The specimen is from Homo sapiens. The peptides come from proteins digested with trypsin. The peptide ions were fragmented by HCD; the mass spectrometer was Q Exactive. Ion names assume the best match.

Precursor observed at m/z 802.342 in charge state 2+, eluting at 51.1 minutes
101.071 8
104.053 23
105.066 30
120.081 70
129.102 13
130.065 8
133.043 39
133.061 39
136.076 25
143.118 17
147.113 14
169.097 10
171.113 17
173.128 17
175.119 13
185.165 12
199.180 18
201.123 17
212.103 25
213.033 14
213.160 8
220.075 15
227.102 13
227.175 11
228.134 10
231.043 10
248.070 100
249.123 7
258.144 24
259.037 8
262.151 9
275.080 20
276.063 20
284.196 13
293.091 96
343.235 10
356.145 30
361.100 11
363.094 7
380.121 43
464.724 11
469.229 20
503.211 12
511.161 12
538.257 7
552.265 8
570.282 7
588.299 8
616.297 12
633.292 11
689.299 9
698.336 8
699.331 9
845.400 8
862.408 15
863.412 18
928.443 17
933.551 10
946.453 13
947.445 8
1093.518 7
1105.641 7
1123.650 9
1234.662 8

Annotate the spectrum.
y1 +N	133.061
y2 +C[+57.0215]	293.091
y3 +S	380.121
y4 +M	511.161
b4	503.211
b5 +L	616.297
b7 +TQ	845.400
b8 +T	946.453
b9 +F	1093.518
y2-H2O	275.080
y2-NH3	276.063
y3-NH3	363.094
b6-H2O	699.331
b8-H2O	928.443
a5	588.299
int PEE	356.145
int PEEL	469.229
int PEELTQ	698.336
imm Q	101.071
imm M	104.053
imm F	120.081
imm C(cam)	133.043

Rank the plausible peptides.
* FPEELTQTFMSC[+57.0215]N (confident, 99%)

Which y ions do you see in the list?
y1, y2, y3 and y4.